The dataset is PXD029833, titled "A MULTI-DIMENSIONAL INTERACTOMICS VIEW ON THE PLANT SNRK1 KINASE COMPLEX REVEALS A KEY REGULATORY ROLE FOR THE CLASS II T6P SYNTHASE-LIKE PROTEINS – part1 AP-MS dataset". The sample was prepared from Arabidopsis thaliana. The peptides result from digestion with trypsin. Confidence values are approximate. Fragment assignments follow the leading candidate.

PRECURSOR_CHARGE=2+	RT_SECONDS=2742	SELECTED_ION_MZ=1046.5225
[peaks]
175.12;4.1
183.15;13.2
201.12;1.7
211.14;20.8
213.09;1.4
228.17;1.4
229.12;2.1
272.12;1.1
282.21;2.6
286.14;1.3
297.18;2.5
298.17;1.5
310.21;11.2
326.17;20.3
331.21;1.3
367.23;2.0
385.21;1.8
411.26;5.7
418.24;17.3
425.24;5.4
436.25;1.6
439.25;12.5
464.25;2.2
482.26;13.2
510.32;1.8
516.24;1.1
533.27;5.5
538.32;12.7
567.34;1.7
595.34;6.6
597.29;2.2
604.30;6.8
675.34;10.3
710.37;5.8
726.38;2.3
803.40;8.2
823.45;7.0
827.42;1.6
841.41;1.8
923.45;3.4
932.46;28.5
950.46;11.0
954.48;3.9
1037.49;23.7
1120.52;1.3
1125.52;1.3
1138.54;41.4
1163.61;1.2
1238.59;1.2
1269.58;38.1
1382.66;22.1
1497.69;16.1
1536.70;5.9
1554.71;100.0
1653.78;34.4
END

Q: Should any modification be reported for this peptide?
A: No modification to report.

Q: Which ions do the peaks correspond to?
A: y1 at 175.12, int(PL-CO) at 183.15, a2 at 201.12, int(PL) at 211.14, int(DP) at 213.09, b2 at 229.12, int(VGD) at 272.12, int(GDL) at 286.14, a3 at 298.17, int(PLV) at 310.21, b3 at 326.17, y3 at 331.21, int(PLVG) at 367.23, int(LVGD) at 385.21, a4 at 411.26, y4 at 418.24, int(DPLV) at 425.24, b4 at 439.25, int(PLVGD) at 482.26, a5 at 510.32, y5-NH3 at 516.24, y5 at 533.27, b5 at 538.32, a6 at 567.34, b6 at 595.34, y6 at 604.30, y7 at 675.34, b7 at 710.37, y8 at 803.40, b8 at 823.45, y18-H2O++ at 923.45, y18++ at 932.46, y9 at 950.46, b9 at 954.48, y10 at 1037.49, y11-H2O at 1120.52, y11 at 1138.54, y12 at 1269.58, y13 at 1382.66, y14 at 1497.69, y15-H2O at 1536.70, y15 at 1554.71, y16 at 1653.78

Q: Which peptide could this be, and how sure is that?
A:
  IDPLVGDLMTSFQAADSGVR - 99%